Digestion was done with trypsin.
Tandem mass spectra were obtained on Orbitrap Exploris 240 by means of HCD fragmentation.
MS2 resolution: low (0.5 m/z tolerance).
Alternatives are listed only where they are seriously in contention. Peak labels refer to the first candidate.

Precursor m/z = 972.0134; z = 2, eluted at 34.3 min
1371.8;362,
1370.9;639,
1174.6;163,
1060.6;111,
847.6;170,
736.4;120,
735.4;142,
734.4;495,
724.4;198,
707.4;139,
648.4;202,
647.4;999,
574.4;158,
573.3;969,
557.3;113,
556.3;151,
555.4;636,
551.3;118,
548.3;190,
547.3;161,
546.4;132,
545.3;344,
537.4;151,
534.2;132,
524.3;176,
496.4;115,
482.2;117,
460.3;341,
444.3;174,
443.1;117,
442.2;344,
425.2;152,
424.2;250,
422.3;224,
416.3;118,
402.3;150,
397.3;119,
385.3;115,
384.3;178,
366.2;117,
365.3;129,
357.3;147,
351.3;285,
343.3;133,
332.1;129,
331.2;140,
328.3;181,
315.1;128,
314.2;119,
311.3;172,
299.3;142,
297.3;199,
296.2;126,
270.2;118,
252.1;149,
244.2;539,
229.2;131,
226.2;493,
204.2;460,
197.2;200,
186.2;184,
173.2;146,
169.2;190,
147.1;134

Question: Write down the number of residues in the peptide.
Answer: 20 amino acid residues.

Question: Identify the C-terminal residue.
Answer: Lysine, written K.

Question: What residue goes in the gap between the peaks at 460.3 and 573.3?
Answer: The match is leucine or isoleucine (L/I): gap 113.0, residue mass 113.1.

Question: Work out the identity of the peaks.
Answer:
147.1,y1 +K
204.2,y2 +G
351.3,y3 +F
422.3,y4 +A
647.4,y7 +PGA
734.4,y8 +S
847.6,y9 +L
1060.6,y12 +GGV
1174.6,y13 +N
1370.9,y15 +PV
460.3,b4
573.3,b5 +I
186.2,y2-H2O
314.2,b3-H2O
442.2,b4-H2O
555.4,b5-H2O
545.3,a5
574.4,b5 M+1
648.4,y7 M+1
735.4,y8 M+1
1371.8,y15 M+1

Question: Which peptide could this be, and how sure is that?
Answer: ESDKIPVNGGVLSPGAAFGK, 99%

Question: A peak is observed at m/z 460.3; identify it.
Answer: m/z 460.3, ion b4, the first 4 residues (ESDK), charge 1+.

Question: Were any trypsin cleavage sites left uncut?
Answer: The number of missed sites is 1: after K4.